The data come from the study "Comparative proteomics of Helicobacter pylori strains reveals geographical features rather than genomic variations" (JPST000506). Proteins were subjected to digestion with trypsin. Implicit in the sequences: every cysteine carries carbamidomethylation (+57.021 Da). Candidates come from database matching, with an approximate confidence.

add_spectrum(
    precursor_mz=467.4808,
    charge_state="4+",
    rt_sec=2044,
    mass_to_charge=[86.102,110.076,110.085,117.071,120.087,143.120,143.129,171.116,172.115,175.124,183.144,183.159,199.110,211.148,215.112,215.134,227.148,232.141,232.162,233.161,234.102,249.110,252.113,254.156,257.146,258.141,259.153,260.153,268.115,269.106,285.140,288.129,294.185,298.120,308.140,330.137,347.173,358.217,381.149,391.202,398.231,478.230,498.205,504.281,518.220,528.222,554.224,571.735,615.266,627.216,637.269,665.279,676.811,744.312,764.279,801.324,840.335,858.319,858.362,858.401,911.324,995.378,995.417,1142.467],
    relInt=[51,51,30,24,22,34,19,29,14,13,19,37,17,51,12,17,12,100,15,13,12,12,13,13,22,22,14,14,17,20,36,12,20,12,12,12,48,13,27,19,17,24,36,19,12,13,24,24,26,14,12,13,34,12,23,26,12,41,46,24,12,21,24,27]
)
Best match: SGVGLTPLFHGGEHMN[+0.9840]GR
Confidence: 99%
Elemental formula: C80H123N25O25S; Matched intensity: 35%; Backbone bonds with an ion: 10 of 17; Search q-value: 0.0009; Source protein: Cysteine desulfurase IscS (iscS, O25008); Location: 220-237; Species: Helicobacter pylori; Stretches of unproven order: S1-T6, P7-L8, H14-M15
Peak annotations: 175.124 [y1]; 215.112 [y2-NH3]; 232.141 [y2]; 252.113 [HGG internal]; 308.140 [y5++]; 330.137 [y3-NH3]; 347.173 [y3]; 358.217 [PLF internal]; 381.149 [HGGE internal]; 498.205 [y9++]; 571.735 [y10++]; 615.266 [y5]; 676.811 [y12++]; 744.312 [y6]; 801.324 [y7]; 840.335 [y8-H2O]; 858.362 [y8]; 995.417 [y9]; 1142.467 [y10]